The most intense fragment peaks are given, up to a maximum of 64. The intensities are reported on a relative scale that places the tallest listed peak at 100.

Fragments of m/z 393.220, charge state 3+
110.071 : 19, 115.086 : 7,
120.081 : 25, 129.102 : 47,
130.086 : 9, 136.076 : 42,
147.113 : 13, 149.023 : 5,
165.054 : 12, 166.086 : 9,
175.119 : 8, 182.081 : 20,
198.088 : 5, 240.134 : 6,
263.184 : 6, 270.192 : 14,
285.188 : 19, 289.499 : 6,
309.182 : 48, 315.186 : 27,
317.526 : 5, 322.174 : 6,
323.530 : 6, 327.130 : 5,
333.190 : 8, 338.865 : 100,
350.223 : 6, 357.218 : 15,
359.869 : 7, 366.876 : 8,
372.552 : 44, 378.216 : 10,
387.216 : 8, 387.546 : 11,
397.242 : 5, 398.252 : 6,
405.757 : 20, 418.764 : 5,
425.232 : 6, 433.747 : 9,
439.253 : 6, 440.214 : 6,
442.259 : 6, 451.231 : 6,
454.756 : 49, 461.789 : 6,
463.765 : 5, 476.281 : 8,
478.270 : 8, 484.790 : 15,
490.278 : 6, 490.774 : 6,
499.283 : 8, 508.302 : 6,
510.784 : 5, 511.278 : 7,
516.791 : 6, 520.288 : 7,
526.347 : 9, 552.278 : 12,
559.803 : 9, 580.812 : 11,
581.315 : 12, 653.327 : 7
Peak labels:
182.081: y1 +Y
511.278: y8++
270.192: b2 +RL
263.184: b4++ +VR
405.757: b6++ +ER
397.242: b6-NH3++
454.756: b7-NH3++
490.278: b8-NH3++
387.216: p-H2O+++
387.546: p-NH3+++
136.076: immonium Y
Best match: RLVRERDAY
Confidence: near certain
Runners-up: none
Modifications: none; Calculated monoisotopic mass: 1176.6364 Da; Share of listed intensity explained: 22%; Source protein: Transcription factor Maf (MAF, O75444); Taxon: Homo sapiens; Observed mass: 1176.638 Da; Residues the ladder does not order: V3-R4, E5-R6, D7-A8

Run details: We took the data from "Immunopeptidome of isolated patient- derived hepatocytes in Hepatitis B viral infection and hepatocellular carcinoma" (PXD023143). The sample was obtained from Homo sapiens. Sample details: extract: HLA-I bound peptides (immunoprecipitation). The peptides went into the measurement without being digested by a protease. Instrument used: Orbitrap Fusion Lumos. Fragmentation used: HCD.